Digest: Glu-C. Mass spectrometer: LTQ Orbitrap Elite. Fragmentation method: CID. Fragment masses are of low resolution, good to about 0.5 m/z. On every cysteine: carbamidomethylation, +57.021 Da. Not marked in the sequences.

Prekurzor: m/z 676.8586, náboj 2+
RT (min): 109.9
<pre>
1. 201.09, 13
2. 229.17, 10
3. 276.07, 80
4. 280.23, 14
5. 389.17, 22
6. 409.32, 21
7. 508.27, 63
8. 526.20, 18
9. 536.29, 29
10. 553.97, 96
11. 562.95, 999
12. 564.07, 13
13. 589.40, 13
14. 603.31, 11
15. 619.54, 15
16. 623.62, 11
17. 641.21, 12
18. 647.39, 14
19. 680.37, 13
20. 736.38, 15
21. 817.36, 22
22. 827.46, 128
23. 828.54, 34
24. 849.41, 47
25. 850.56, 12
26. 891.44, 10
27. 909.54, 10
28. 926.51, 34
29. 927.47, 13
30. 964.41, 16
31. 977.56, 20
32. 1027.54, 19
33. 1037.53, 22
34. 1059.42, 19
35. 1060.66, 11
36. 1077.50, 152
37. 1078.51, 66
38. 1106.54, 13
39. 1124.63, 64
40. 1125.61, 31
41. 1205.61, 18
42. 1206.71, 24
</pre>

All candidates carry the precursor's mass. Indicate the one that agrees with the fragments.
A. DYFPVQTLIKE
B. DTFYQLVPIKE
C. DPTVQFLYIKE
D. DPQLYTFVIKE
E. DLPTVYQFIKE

(E)

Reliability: 0.99
Labelled peaks: 276.07 = y_2, 389.17 = y_3, 508.27 = b_5-H2O, 526.20 = b_5, 536.29 = y_4, 553.97 = y_9-H2O++, 562.95 = y_9++, 817.36 = b_7, 827.46 = y_6, 828.54 = y_6 M+1, 926.51 = y_7, 927.47 = y_7 M+1, 964.41 = b_8, 1077.50 = b_9, 1078.51 = b_9 M+1, 1124.63 = y_9, 1125.61 = y_9 M+1, 1205.61 = b_10